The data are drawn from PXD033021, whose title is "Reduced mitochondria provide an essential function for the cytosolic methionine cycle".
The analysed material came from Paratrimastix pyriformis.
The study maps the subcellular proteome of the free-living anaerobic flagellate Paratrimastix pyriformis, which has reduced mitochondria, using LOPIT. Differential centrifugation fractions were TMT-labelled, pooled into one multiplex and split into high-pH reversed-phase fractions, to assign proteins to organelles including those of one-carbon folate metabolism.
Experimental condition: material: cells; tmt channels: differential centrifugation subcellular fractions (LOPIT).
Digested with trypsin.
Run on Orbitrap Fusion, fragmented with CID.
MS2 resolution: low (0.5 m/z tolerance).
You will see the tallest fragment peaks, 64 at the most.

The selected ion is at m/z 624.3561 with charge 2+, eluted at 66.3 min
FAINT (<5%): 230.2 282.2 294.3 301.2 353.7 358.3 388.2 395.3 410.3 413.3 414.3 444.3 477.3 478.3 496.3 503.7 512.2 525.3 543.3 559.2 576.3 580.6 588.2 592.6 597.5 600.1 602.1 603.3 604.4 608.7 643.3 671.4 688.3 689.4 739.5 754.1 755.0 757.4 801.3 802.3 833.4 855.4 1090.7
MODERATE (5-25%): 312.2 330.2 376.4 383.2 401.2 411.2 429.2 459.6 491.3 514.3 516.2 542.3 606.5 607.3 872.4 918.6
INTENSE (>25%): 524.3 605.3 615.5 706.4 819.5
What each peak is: y1 = 376.4, y2 = 491.3, y3 = 605.3, y4 = 706.4, y4 2+ = 353.7, y5 = 819.5, y5 2+ = 410.3, y6 = 918.6, y6 2+ = 459.6, y7 2+ = 516.2, b3 = 330.2, b4 = 429.2, b5 = 542.3, b6 = 643.3, b7 = 757.4, b8 = 872.4, y4-NH3 = 689.4, b3-H2O = 312.2, b4-H2O = 411.2, b5-H2O = 524.3, b7-H2O = 739.5, a5 = 514.3, parent-H2O 2+ = 615.5, b5 isotope = 543.3
Sequence: ESIVITNDK[+229.1629] [confident]
Modified residues: a TMT 6/10/11-plex tag on K9
Formula: C51[13C]4H95N12[15N]O19
Calculated mass: 1246.6972 Da
Precursor mass error: +0.4 ppm
Intensity explained: 79%
Protein match: Luminal-binding protein 4 (PAPYR_3039, A0ABQ8UTB7)
Precursor neutral mass: 1246.698 Da
Residues the ladder does not order: E1-S2